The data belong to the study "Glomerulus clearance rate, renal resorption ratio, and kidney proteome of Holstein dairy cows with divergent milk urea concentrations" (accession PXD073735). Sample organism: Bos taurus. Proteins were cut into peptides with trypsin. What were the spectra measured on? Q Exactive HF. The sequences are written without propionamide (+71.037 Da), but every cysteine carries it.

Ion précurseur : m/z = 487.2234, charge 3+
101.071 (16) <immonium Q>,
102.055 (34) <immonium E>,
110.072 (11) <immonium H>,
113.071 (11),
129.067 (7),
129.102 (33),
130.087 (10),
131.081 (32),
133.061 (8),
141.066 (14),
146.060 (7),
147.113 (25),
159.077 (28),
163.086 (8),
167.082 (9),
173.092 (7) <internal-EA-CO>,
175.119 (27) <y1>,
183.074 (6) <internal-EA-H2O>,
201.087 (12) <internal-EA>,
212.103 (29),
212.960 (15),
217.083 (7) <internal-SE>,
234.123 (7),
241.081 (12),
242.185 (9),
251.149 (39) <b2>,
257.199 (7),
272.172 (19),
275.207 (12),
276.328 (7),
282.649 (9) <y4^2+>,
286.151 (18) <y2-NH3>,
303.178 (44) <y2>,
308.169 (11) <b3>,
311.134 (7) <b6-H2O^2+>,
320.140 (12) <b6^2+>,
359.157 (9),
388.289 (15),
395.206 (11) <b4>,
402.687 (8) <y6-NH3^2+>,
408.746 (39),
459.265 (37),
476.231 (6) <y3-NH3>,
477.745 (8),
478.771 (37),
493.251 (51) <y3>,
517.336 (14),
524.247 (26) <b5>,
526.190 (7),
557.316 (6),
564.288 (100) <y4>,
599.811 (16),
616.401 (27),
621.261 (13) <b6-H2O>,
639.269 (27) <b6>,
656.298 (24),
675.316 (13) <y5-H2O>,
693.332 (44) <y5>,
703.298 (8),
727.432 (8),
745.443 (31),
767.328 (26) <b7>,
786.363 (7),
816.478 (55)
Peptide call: LHGSEDQEAW(+3.99)QR
Confidence in the match: 90%
Modifications: oxidation to kynurenine on W10 | Theoretical neutral mass: 1458.6488 Da | Intensity explained: 47% | Backbone bonds with an ion: 10 of 11 | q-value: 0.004 | Protein: Cytosol aminopeptidase (LAP3, P00727) | Taxon: Bos taurus